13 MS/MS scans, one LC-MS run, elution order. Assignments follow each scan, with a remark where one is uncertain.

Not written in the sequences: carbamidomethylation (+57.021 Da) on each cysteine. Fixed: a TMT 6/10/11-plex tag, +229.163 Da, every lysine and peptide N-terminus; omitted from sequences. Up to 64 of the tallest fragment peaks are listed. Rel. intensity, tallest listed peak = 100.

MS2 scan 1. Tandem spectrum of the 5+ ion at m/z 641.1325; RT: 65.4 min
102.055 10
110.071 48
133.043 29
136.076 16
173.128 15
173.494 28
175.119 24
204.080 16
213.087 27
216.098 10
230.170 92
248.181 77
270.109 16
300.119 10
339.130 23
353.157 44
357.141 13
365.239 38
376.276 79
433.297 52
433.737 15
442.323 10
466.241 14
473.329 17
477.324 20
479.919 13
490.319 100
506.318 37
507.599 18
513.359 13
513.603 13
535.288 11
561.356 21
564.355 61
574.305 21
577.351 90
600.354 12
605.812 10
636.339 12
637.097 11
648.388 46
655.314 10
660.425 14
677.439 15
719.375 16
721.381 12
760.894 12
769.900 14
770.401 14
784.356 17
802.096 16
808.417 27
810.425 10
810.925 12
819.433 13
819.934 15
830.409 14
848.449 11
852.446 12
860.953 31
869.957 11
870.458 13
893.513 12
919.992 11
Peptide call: TNHIGHTGYLNTVTVSPDGSLCASGGK, 90%
Monoisotopic mass: 3200.6290 Da; Precursor error: -0.9 ppm; Explained intensity: 56%; Bonds covered: 11 of 26
Annotated peaks:
110.07 → imm(H)
133.04 → imm(C(cam))
136.08 → imm(Y)
216.10 → int(ASG)
230.17 → whole tag
270.11 → int(PDG)
300.12 → int(SPD)
353.16 → int(GHTG)
357.14 → int(SPDG)
376.28 → y_1
433.30 → y_2
479.92 → b_11^3
490.32 → y_3
513.60 → b_12^3
577.35 → y_4
605.81 → b_9^2
648.39 → y_5
719.38 → b_11^2
760.89 → b_12-H2O^2
769.90 → b_12^2
770.40 → b_12^2 isotope
808.42 → y_6
810.43 → b_13-H2O^2
810.93 → b_13-NH3^2
819.43 → b_13^2
819.93 → b_13^2 isotope
860.95 → b_14-H2O^2
869.96 → b_14^2
870.46 → b_14^2 isotope

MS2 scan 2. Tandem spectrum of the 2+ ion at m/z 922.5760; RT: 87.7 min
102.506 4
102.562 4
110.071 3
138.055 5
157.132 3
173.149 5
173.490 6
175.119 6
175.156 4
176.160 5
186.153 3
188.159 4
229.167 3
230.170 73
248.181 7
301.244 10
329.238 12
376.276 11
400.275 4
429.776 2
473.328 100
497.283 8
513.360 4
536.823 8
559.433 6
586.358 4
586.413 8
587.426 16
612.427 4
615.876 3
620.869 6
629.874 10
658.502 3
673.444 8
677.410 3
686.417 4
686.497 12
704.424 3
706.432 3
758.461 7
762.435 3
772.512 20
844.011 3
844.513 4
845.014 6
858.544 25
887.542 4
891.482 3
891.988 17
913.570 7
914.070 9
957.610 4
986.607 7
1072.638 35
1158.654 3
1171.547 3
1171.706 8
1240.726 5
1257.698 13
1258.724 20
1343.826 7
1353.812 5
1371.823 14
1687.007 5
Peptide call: VKGDVDVSLPK, 99%
Monoisotopic mass: 1843.1387 Da; Precursor error: -0.7 ppm; Explained intensity: 69%; Bonds covered: 9 of 10
Annotated peaks:
230.17 → whole tag
301.24 → a_1
329.24 → b_1
376.28 → y_1
473.33 → y_2
536.82 → b_6^2
586.36 → b_7^2
586.41 → y_3
620.87 → b_8-H2O^2
629.87 → b_8^2
658.50 → a_2
673.44 → y_4
677.41 → b_9-H2O^2
686.42 → b_9^2
686.50 → b_2
758.46 → y_10^2
772.51 → y_5
858.54 → b_4
887.54 → y_6
913.57 → parent-H2O^2
914.07 → parent-NH3^2
957.61 → b_5
986.61 → y_7
1072.64 → b_6
1158.65 → y_9
1171.71 → b_7
1240.73 → b_8-H2O
1343.83 → a_9
1353.81 → b_9-H2O
1371.82 → b_9

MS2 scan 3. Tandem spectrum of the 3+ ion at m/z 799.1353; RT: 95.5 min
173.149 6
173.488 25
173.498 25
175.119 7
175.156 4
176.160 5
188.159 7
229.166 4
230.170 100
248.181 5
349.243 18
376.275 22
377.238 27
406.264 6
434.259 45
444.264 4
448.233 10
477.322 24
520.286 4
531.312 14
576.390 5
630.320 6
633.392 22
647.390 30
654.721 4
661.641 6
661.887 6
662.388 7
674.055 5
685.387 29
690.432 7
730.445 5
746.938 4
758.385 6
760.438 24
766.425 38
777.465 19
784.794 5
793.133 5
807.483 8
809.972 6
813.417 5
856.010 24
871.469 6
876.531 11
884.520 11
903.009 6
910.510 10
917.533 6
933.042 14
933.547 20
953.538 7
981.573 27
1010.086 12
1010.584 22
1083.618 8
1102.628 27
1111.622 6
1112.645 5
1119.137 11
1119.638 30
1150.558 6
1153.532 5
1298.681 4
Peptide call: FGPPGPPGKPEVSNVTK, 99%
Monoisotopic mass: 2394.3880 Da; Precursor error: -1.6 ppm; Explained intensity: 64%; Bonds covered: 14 of 16
Annotated peaks:
230.17 → whole tag
349.24 → a_1
376.28 → y_1
377.24 → b_1
406.26 → a_2
434.26 → b_2
477.32 → y_2
531.31 → b_3
576.39 → y_3
647.39 → b_9^2
654.72 → y_15^3
685.39 → b_5
690.43 → y_4
730.45 → y_9^2
760.44 → b_11^2
777.47 → y_5
793.13 → parent-H2O^3
807.48 → y_11^2
809.97 → b_12^2
856.01 → y_12^2
876.53 → y_6
884.52 → y_13^2
910.51 → b_14^2
933.04 → y_14^2
933.55 → y_14^2 isotope
981.57 → y_15^2
1010.09 → y_16^2
1010.58 → y_16^2 isotope
1102.63 → y_8

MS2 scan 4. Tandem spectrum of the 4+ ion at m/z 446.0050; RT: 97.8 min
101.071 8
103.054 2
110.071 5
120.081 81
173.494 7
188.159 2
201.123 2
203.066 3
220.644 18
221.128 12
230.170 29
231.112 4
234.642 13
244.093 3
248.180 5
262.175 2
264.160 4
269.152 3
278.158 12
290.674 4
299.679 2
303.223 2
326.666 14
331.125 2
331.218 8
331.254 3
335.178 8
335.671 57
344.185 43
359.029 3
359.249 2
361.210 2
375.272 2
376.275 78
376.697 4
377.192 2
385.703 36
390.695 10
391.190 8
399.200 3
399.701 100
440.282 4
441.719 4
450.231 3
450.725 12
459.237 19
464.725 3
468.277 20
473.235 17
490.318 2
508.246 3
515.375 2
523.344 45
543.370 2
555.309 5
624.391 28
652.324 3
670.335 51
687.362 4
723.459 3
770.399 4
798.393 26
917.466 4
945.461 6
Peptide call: THSDQFLVTFK, 99%
Monoisotopic mass: 1779.9925 Da; Precursor error: -0.9 ppm; Explained intensity: 75%; Bonds covered: 10 of 10
Annotated peaks:
101.07 → imm(Q)
110.07 → imm(H)
120.08 → imm(F)
201.12 → int(VT)
203.07 → int(SD)
230.17 → whole tag
234.64 → b_2^2
244.09 → int(DQ)
262.18 → y_2^2
269.15 → b_3-H2O^2
278.16 → b_3^2
303.22 → a_1
326.67 → b_4-H2O^2
331.13 → int(SDQ)
331.22 → b_1
335.67 → b_4^2
359.25 → y_1-NH3
376.28 → y_1
390.70 → b_5-H2O^2
391.19 → b_5-NH3^2
399.70 → b_5^2
440.28 → a_2
464.73 → b_6-NH3^2
468.28 → b_2
473.24 → b_6^2
523.34 → y_2
555.31 → b_3
624.39 → y_3
652.32 → b_4-H2O
670.34 → b_4
723.46 → y_4
770.40 → a_5
798.39 → b_5
917.47 → a_6
945.46 → b_6

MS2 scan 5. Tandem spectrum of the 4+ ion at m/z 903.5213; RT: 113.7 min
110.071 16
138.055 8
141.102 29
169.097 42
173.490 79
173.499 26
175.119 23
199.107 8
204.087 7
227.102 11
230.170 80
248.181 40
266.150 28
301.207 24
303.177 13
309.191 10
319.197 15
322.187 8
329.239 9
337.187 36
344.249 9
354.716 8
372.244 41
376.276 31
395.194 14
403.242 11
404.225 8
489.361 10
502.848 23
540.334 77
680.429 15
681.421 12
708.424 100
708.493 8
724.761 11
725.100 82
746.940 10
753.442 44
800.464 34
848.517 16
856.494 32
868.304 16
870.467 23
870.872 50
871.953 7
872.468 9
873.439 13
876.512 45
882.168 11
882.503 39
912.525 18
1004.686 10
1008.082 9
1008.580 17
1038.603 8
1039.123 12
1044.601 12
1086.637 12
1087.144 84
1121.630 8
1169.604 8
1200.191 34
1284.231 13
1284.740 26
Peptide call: AAPAPAPAPAPAPEPPKEPEFDASKIK, 99%
Monoisotopic mass: 3610.0582 Da; Precursor error: -0.6 ppm; Explained intensity: 62%; Bonds covered: 12 of 26
Annotated peaks:
141.10 → int(AP-CO)
169.10 → int(AP)
199.11 → int(PE-CO)
227.10 → int(PE)
230.17 → whole tag
266.15 → int(PAP)
301.21 → b_1
337.19 → int(APAP)
344.25 → a_2
372.24 → b_2
376.28 → y_1
395.19 → int(PAPE)
489.36 → y_2
502.85 → y_5^2
540.33 → b_4
680.43 → a_6
708.42 → b_6
725.10 → y_13^3
746.94 → y_9^2
800.46 → y_15^3
848.52 → a_8
856.49 → y_17^3
876.51 → b_8
912.53 → y_19^3
1004.69 → y_5
1044.60 → b_10
1087.14 → y_13^2
1200.19 → y_15^2
1284.23 → y_17^2
1284.74 → y_17^2 isotope

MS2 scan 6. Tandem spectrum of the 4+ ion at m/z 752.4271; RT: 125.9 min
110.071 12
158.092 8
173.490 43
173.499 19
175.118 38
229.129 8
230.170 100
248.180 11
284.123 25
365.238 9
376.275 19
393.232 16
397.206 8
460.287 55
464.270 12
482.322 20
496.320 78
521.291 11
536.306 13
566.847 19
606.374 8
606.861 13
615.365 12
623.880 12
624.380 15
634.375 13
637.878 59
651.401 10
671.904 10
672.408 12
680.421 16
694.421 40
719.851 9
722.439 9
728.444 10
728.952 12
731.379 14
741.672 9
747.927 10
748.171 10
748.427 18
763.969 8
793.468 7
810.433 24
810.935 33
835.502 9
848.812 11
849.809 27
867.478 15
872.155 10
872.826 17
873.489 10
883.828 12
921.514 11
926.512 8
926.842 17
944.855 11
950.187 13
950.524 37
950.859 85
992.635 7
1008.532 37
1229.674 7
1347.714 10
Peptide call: YAGLKPGELPTCESLKDTIAR, 99%
Monoisotopic mass: 3005.6828 Da; Precursor error: -1.2 ppm; Explained intensity: 55%; Bonds covered: 12 of 20
Annotated peaks:
158.09 → y_1-NH3
175.12 → y_1
229.13 → y_2-NH3
230.17 → whole tag
284.12 → int(PGE)
365.24 → a_1
393.23 → b_1
397.21 → int(PGEL)
460.29 → y_4
464.27 → b_2
496.32 → b_5^2
521.29 → b_3
566.85 → y_8^2
634.38 → b_4
637.88 → b_8^2
694.42 → b_9^2
747.93 → parent-H2O^4
748.17 → parent-NH3^4
748.43 → parent-NH3^4 isotope
793.47 → b_11^2
810.43 → y_12^2
810.94 → y_12^2 isotope
849.81 → b_17^3
872.16 → y_20^3
873.49 → b_12^2
944.86 → b_20^3
1008.53 → y_16^2

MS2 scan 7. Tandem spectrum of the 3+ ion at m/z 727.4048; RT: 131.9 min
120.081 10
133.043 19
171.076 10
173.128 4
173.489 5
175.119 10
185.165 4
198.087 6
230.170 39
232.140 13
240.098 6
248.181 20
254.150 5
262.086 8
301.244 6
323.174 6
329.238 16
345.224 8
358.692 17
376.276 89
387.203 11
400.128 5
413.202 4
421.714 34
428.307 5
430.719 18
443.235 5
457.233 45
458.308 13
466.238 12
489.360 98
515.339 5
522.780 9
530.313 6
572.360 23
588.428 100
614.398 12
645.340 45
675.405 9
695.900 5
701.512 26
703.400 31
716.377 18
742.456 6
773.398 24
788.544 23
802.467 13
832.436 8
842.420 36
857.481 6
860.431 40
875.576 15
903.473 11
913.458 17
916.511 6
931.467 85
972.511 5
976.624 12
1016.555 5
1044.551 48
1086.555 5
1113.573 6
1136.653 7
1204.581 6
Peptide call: VSNDAGSALCTSSIVIK, 99%
Monoisotopic mass: 2179.1924 Da; Precursor error: +0.1 ppm; Explained intensity: 66%; Bonds covered: 15 of 16
Annotated peaks:
133.04 → imm(C(cam))
230.17 → whole tag
262.09 → int(CT)
301.24 → a_1
329.24 → b_1
376.28 → y_1
489.36 → y_2
530.31 → b_3
588.43 → y_3
645.34 → b_4
695.90 → y_11-NH3^2
701.51 → y_4
716.38 → b_5
773.40 → b_6
788.54 → y_5
832.44 → a_7
842.42 → b_7-H2O
860.43 → b_7
875.58 → y_6
903.47 → a_8
913.46 → b_8-H2O
931.47 → b_8
976.62 → y_7
1016.56 → a_9
1044.55 → b_9
1136.65 → y_8
1204.58 → b_10

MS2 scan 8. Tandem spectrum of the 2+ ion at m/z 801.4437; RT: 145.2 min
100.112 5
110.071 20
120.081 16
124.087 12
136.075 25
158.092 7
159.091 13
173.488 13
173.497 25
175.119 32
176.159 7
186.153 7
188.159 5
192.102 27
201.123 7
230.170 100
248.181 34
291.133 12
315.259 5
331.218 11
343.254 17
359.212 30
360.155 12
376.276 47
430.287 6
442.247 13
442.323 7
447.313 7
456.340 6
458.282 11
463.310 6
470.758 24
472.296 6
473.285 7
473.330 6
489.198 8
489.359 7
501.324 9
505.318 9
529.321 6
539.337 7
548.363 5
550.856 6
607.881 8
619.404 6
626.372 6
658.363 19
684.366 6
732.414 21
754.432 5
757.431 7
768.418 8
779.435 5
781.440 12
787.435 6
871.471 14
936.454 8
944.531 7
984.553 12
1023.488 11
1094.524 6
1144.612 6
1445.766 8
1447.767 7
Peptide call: EVAEVNLWGTVR, 99%
Monoisotopic mass: 1600.8776 Da; Precursor error: -3.0 ppm; Explained intensity: 35%; Bonds covered: 8 of 11
Annotated peaks:
158.09 → y_1-NH3
159.09 → imm(W)
175.12 → y_1
230.17 → whole tag
331.22 → a_1
359.21 → b_1
430.29 → a_2
458.28 → b_2
501.32 → a_3
529.32 → b_3
658.36 → b_4
757.43 → b_5
871.47 → b_6
944.53 → y_8
984.55 → b_7
1144.61 → y_10

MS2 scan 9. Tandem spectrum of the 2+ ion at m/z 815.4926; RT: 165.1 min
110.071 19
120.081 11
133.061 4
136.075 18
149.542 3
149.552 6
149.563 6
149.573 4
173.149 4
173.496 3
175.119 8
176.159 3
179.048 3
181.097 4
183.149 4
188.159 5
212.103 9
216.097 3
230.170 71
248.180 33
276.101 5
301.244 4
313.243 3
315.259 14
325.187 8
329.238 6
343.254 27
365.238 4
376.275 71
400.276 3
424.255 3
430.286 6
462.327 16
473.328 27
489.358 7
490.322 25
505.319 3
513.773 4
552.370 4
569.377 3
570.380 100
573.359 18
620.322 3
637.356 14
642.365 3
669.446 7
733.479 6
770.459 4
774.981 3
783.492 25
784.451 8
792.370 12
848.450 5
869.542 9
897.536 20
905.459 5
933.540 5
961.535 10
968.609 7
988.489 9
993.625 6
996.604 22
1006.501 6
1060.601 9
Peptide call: LFM(ox)PNLVPPK, 99%
Monoisotopic mass: 1628.9730 Da; Precursor error: -1.4 ppm; Explained intensity: 68%; Bonds covered: 8 of 9
Annotated peaks:
120.08 → imm(F)
212.10 → int(PN)
230.17 → whole tag
315.26 → a_1
325.19 → int(PNL)
343.25 → b_1
376.28 → y_1
424.26 → int(PNLV)
462.33 → a_2
473.33 → y_2
490.32 → b_2
552.37 → y_3-H2O
570.38 → y_3
573.36 → b_3-CH4SO
637.36 → b_3
669.45 → y_4
783.49 → parent-CH4SO^2
784.45 → b_5-CH4SO
848.45 → b_5
897.54 → b_6-CH4SO
933.54 → a_6
961.54 → b_6
993.63 → y_7
996.60 → b_7-CH4SO
1060.60 → b_7

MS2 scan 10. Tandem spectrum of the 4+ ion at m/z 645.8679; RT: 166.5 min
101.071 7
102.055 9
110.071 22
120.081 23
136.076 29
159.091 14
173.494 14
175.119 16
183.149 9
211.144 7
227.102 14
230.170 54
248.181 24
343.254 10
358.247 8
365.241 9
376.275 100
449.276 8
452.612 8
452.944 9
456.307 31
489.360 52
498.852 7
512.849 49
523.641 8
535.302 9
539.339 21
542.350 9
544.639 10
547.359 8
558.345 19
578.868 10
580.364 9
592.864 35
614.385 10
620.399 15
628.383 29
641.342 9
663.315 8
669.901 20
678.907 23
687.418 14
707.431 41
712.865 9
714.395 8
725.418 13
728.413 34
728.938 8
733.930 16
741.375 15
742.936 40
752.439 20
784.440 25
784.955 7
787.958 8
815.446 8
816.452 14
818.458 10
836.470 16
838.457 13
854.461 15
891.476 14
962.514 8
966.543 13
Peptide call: AGKPVICATQM(ox)LESMIK, 99%
Monoisotopic mass: 2579.4458 Da; Precursor error: -1.3 ppm; Explained intensity: 49%; Bonds covered: 13 of 16
Annotated peaks:
101.07 → imm(Q)
102.06 → imm(E)
230.17 → whole tag
358.25 → b_3^2
376.28 → y_1
456.31 → b_5^2
489.36 → y_2
512.85 → b_6^2
592.86 → b_7^2
620.40 → y_3
628.38 → b_8^2
669.90 → b_9-H2O^2
678.91 → b_9^2
707.43 → y_4
733.93 → b_10-H2O^2
742.94 → b_10^2
816.45 → b_11^2
818.46 → y_5-H2O
836.47 → y_5
Likely also present: VAGTPELSVEWYK/3 at m/z 646.36, with y_2 539.34, b_4 558.35, y_3 725.42, b_6 784.44, y_4 854.46

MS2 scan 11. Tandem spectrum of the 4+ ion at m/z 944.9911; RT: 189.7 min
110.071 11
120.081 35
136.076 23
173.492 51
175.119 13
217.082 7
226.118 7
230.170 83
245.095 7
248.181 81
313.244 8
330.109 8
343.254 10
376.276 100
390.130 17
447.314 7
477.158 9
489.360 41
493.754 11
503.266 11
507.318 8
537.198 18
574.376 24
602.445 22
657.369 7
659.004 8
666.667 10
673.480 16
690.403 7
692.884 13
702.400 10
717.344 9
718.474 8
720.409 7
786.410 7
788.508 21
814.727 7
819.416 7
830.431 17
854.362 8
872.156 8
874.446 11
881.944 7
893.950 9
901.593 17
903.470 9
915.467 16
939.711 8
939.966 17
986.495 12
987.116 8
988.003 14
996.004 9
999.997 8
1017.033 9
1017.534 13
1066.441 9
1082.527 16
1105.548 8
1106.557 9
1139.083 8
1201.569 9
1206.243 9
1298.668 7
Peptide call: TGDKPHM(ox)QTYEIDLNNCGPMVLDALIK, 75%; TGDKPHMQTYEIDLNNCGPM(ox)VLDALIK, 15%
The peaks do not settle the modification site.
Annotated peaks (best match):
110.07 → imm(H)
136.08 → imm(Y)
230.17 → whole tag
376.28 → y_1
489.36 → y_2
503.27 → b_3
602.45 → y_3
673.48 → y_4
788.51 → y_5
881.94 → b_11^2
901.59 → y_6
996.00 → b_13^2

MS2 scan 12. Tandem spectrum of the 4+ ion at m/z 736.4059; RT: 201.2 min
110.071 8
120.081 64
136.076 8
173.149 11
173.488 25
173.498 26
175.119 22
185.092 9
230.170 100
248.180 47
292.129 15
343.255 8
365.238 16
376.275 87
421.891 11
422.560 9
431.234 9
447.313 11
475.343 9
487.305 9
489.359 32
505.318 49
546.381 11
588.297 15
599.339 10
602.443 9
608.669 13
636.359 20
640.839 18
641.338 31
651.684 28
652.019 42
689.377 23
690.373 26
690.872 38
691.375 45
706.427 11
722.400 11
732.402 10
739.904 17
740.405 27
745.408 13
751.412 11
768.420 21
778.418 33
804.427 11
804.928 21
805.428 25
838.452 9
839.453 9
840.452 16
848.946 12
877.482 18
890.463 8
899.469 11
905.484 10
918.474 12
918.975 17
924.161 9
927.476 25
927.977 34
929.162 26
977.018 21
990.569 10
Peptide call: SEKEEKEFEELVSFIQQR, 90%
Monoisotopic mass: 2941.6005 Da; Precursor error: -2.1 ppm; Explained intensity: 30%; Bonds covered: 7 of 17
Annotated peaks:
120.08 → imm(F)
175.12 → y_1
230.17 → whole tag
431.23 → y_3
608.67 → b_9^3
651.68 → b_10^3
652.02 → b_10^3 isotope
689.38 → b_11^3
722.40 → b_12^3
751.41 → b_13^3
778.42 → y_6
877.48 → y_7
977.02 → b_10^2
990.57 → y_8

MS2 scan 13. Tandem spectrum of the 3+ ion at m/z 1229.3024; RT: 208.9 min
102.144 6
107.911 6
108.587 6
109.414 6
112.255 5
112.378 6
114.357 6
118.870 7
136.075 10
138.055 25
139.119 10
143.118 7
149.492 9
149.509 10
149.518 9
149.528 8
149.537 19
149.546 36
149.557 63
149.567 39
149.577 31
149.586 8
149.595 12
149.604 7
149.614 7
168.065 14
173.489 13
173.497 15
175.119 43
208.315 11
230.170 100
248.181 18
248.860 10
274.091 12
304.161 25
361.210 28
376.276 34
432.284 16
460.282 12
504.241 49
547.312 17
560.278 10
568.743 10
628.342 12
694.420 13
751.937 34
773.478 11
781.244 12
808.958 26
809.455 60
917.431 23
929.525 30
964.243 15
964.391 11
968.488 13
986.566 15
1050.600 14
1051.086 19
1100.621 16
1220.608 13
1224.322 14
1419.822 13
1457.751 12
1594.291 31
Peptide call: MVSLLQEKNDLQLQVQAEQDNLADAEER, 90%
Monoisotopic mass: 3684.9034 Da; Precursor error: -4.9 ppm; Explained intensity: 33%; Bonds covered: 11 of 27
Annotated peaks:
175.12 → y_1
230.17 → whole tag
304.16 → y_2
361.21 → b_1
432.28 → a_2
460.28 → b_2
504.24 → y_4
547.31 → b_3
694.42 → b_8^2
773.48 → b_5
808.96 → b_10^2
917.43 → y_8
929.53 → b_12^2

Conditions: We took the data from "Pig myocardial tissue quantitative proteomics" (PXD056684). Biological source: Sus scrofa domesticus. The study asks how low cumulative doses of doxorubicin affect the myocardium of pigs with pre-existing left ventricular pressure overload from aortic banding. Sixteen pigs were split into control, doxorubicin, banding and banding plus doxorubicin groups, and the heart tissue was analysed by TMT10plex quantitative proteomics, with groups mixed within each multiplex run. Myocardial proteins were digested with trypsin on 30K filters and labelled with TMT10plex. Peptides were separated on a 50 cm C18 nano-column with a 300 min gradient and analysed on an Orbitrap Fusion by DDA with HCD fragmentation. The sample: strain: Large White; material: myocardial tissue. Proteins were proteolysed with trypsin. The mass spectrometer used was Orbitrap Fusion, with HCD as the fragmentation method.